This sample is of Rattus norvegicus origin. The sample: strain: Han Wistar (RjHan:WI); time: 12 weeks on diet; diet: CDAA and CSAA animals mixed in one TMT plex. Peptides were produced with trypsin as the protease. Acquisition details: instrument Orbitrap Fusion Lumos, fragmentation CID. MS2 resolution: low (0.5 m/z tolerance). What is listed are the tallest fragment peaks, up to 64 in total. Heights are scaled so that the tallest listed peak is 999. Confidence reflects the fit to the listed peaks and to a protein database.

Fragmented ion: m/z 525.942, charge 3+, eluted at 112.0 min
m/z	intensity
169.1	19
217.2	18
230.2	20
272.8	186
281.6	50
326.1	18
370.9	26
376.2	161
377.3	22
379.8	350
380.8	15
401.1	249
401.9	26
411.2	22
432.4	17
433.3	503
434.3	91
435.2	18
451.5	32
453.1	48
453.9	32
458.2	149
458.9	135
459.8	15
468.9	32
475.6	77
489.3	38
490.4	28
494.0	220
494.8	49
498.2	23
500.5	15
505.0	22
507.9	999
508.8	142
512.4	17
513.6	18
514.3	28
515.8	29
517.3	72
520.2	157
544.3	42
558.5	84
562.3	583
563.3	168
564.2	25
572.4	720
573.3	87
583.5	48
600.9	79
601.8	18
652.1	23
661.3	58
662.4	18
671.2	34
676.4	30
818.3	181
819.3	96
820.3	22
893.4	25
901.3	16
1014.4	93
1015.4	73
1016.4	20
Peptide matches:
- LC[Carbamidomethyl]HPYFPVEGK[TMT6plex] (99%)
Modified residues: carbamidomethylation on C2 and a TMT 6/10/11-plex tag on K11
Molecular formula: C71[13C]4H111N16[15N]O18S
Share of listed intensity explained: 70%
Backbone bonds with an ion: 8 of 10
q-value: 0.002
From protein: Bile acid-CoA:amino acid N-acyltransferase (Baat, Q63276)
Observed mass: 1574.804 Da
Ions assigned: 507.9 is b8++, 572.4 is b9++, 562.3 is y3+, 433.3 is y2+, 379.8 is y5++, 818.3 is b6+, 563.3 is y3+ isotope, 376.2 is y1+, 520.2 is p-H2O+++, 458.2 is b7++, 819.3 is b6+ isotope, 1014.4 is b8+, 434.3 is y2+ isotope, 600.9 is b10++, 1015.4 is b8+ isotope, 661.3 is y4+, 281.6 is y3++, 583.5 is y8++, 544.3 is y3-H2O+, 671.2 is b5+, 652.1 is y9++, 411.2 is b3+, 377.3 is y1+ isotope, 662.4 is y4+ isotope